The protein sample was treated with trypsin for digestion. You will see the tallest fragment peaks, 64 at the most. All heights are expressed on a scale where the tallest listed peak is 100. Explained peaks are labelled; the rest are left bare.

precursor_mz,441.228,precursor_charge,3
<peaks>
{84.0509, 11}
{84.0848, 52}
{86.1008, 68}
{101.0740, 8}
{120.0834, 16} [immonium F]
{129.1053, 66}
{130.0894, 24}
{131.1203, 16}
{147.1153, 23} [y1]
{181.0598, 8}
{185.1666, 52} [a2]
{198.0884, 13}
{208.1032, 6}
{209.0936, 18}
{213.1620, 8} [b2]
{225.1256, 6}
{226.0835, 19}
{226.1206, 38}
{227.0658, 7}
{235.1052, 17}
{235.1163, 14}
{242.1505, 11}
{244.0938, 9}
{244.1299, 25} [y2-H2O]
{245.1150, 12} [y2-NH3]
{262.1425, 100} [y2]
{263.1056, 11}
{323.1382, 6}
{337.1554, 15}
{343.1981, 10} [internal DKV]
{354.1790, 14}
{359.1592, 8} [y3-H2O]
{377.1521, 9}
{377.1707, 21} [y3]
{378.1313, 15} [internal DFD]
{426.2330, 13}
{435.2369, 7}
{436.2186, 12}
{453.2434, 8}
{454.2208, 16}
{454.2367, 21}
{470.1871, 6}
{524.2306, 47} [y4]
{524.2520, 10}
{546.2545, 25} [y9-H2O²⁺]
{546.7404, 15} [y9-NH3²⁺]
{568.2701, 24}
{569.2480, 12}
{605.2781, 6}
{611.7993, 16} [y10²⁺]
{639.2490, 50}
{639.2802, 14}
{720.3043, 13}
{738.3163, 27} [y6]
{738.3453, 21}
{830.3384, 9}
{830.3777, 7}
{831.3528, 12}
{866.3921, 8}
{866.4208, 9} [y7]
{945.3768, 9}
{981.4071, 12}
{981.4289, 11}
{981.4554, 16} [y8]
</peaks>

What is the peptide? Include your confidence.
1. VLQDKVDFDDK (prob. 0.99)

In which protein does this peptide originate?
Acetone carboxylase subunit gamma (DB721_02825, A0A2T6SBR8, Helicobacter pylori), residues 43 to 53; number of other genes with the same peptide: 23.